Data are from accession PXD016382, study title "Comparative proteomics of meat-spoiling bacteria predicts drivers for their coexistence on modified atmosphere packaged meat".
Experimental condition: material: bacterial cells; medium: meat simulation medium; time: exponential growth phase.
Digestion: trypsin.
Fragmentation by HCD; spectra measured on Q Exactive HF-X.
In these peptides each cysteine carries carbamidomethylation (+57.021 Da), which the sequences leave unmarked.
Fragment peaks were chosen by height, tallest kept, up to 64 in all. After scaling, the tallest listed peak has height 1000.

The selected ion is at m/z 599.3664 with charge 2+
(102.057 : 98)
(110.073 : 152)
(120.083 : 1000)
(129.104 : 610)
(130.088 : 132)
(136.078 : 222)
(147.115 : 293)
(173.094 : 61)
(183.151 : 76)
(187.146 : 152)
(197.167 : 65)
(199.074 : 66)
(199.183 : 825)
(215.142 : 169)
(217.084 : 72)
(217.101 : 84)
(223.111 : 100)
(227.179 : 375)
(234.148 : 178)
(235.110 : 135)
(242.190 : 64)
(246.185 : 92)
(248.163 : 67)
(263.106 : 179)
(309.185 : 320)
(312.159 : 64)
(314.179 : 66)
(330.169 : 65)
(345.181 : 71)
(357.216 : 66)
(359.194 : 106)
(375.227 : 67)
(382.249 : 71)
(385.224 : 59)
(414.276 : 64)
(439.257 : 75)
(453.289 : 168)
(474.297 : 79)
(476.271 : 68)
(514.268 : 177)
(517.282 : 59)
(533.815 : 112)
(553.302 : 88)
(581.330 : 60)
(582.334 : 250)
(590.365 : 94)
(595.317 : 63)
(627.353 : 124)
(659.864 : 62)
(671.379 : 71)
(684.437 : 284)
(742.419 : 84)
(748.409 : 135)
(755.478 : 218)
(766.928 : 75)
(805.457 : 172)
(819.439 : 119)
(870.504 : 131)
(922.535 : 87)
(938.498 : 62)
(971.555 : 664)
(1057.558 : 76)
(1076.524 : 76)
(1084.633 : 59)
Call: ILTDAPIVEVK (confidence 99%)
Mods: none
Theoretical neutral mass: 1196.7016 Da
Share of listed intensity explained: 43%
Cleavages seen: 9 of 10
Species: Carnobacterium maltaromaticum
Measured neutral mass: 1196.718 Da
Stretches of unproven order: P6-I7
Matched peaks: y1 at 147.115 | y2 at 246.185 | y3 at 375.227 | y4 at 474.297 | y6 at 684.437 | y7 at 755.478 | y8 at 870.504 | y9 at 971.555 | y10 at 1084.633 | b2 at 227.179 | y1-H2O at 129.104 | y1-NH3 at 130.088 | y3-H2O at 357.216 | y10-H2O^2 at 533.815 | a2 at 199.183 | precursor-H2O^2 at 590.365 | int. LTD-H2O at 312.159 | int. LTD at 330.169 | immonium E at 102.057